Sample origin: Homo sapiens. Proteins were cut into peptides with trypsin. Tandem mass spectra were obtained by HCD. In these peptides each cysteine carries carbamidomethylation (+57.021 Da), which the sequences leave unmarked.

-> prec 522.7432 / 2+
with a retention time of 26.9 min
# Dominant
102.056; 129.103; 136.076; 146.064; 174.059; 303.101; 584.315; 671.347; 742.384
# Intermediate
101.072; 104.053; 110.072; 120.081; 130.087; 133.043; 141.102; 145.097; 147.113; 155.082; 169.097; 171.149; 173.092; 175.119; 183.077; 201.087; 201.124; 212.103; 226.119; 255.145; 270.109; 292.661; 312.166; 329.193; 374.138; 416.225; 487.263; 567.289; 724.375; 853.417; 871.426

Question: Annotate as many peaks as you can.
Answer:
y1 +R: 175.119
y3 +GP: 329.193
y4 +S: 416.225
y5 +A: 487.263
y6 +P: 584.315
y6^2: 292.661
y7 +S: 671.347
y8 +A: 742.384
y9 +E: 871.426
b1 +[+42.0106]-M: 174.059
b2 +E: 303.101
b3 +A: 374.138
y2-NH3: 255.145
y3-NH3: 312.166
y6-NH3: 567.289
y8-H2O: 724.375
y9-H2O: 853.417
a1: 146.064
int. PA-CO: 141.102
int. GP: 155.082
int. PA: 169.097
int. EA-CO: 173.092
int. EA-H2O: 183.077
int. EA: 201.087
imm(E): 102.056
imm(M): 104.053

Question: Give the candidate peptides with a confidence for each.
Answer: [+42.0106]-MEASPASGPR, 99%

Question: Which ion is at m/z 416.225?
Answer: Identity of m/z 416.225: y4 - the last 4 residues (SGPR), charge 1+.

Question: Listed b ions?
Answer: b1, b2 and b3.